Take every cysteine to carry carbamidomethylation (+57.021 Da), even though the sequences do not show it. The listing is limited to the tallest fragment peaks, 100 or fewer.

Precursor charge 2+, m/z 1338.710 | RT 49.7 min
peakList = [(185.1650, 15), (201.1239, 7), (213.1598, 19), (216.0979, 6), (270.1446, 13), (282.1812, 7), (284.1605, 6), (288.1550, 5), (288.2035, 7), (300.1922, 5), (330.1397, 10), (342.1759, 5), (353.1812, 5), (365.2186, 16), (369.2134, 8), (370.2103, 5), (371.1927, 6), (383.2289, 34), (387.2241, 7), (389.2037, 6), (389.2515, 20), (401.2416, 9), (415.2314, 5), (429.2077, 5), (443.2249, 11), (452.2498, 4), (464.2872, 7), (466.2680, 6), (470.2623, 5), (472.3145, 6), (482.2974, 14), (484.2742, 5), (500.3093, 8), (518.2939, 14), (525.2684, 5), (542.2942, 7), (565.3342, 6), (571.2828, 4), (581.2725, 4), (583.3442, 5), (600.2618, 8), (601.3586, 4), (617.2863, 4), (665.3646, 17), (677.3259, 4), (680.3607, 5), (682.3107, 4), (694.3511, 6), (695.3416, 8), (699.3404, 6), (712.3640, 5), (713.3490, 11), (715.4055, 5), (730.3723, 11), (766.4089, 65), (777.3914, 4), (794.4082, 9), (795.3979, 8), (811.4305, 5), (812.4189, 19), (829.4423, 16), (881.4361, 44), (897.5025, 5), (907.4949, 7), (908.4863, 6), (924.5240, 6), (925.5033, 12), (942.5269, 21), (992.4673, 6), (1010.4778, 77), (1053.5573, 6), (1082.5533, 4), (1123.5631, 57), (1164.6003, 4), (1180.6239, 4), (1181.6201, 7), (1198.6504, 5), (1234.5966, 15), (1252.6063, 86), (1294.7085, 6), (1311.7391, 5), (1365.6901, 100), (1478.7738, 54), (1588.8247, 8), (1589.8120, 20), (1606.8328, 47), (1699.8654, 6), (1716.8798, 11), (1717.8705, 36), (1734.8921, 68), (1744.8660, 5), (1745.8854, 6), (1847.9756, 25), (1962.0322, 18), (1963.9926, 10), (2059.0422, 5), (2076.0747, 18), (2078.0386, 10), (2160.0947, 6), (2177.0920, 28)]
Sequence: VISTVTNNIQQIIEIEDTFETLR
Confidence: 99%
Modifications: none
Calculated mass: 2675.4018 Da
Explained intensity: 80%
Bond coverage: 20 of 22
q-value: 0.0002
Precursor neutral mass: 2675.405 Da
Order not shown by the fragments: V1-I2, L22-R23
Matched peaks: y2 at 288.2035; y3 at 389.2515; y4 at 518.2939; y5 at 665.3646; y6 at 766.4089; y7 at 881.4361; y8 at 1010.4778; y9 at 1123.5631; y10 at 1252.6063; y11 at 1365.6901; y12 at 1478.7738; y13 at 1606.8328; y14 at 1734.8921; y15 at 1847.9756; y16 at 1962.0322; y17 at 2076.0747; b2 at 213.1598; b3 at 300.1922; b4 at 401.2416; b5 at 500.3093; b6 at 601.3586; b7 at 715.4055; b8 at 829.4423; b9 at 942.5269; b11 at 1198.6504; b12 at 1311.7391; y8-H2O at 992.4673; y10-H2O at 1234.5966; y13-H2O at 1588.8247; y13-NH3 at 1589.8120; y14-H2O at 1716.8798; y14-NH3 at 1717.8705; y17-NH3 at 2059.0422; y18-NH3 at 2160.0947; b3-H2O at 282.1812; b4-H2O at 383.2289; b5-H2O at 482.2974; b6-H2O at 583.3442; b8-H2O at 811.4305; b8-NH3 at 812.4189; b9-H2O at 924.5240; b9-NH3 at 925.5033; b10-NH3 at 1053.5573; b11-H2O at 1180.6239; b11-NH3 at 1181.6201; b12-NH3 at 1294.7085; a2 at 185.1650; a5 at 472.3145; internal IS at 201.1239; internal TN at 216.0979; internal STV-H2O at 270.1446; internal STV at 288.1550; internal TNN at 330.1397; internal NNI at 342.1759; internal IQQ at 370.2103; internal STVT at 389.2037; internal VTNN at 429.2077; internal TNNI at 443.2249; internal QIIE at 484.2742

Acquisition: The sample originates from Sus scrofa domesticus. Sample conditions: material: decellularized heart extracellular matrix hydrogel. The proteins had been digested by trypsin. The mass spectrometer used was Q Exactive HF, with HCD as the fragmentation method.